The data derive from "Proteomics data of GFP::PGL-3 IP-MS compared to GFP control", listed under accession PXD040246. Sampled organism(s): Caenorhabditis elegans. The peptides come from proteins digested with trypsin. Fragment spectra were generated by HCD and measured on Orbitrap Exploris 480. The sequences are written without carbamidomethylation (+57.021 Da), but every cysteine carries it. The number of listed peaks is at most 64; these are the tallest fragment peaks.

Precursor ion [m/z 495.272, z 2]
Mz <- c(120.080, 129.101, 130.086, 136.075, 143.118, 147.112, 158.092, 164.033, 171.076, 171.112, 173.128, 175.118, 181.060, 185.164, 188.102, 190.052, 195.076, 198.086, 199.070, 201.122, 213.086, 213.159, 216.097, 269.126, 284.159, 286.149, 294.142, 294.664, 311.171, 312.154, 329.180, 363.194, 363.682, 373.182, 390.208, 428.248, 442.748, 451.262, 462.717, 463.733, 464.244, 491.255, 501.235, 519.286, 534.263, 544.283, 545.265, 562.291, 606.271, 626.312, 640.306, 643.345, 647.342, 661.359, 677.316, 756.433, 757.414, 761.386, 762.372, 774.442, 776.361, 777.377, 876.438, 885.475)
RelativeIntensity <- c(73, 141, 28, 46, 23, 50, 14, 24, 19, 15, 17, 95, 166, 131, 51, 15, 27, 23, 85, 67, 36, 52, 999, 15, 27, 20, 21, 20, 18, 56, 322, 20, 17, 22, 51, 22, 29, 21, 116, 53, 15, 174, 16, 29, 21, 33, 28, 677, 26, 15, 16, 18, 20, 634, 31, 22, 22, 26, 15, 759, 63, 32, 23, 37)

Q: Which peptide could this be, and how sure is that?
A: SQLVATSQR
Confidence: very strong

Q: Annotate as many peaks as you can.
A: b2+ (216.097); y7+ (774.442); y5+ (562.291); y6+ (661.359); b3+ (329.180); y4+ (491.255); int(LV-CO) (185.164); y1+ (175.118); b2-NH3+ (199.070); b3-NH3+ (312.154); int(LV) (213.159); a2+ (188.102); y3+ (390.208); y8-NH3+ (885.475); y5-H2O+ (544.283); y8-H2O++ (442.748); y5-NH3+ (545.265); int(VA-CO) (143.118); b2-H2O+ (198.086); b4+ (428.248); y7-H2O+ (756.433); y3-NH3+ (373.182); y7-NH3+ (757.414); y2-NH3+ (286.149); b3-H2O+ (311.171); y6-H2O+ (643.345); int(VA) (171.112); y1-NH3+ (158.092)

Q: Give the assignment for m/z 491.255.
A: m/z 491.255 is assigned as y4+, that is, the last 4 residues (TSQR), charge 1+.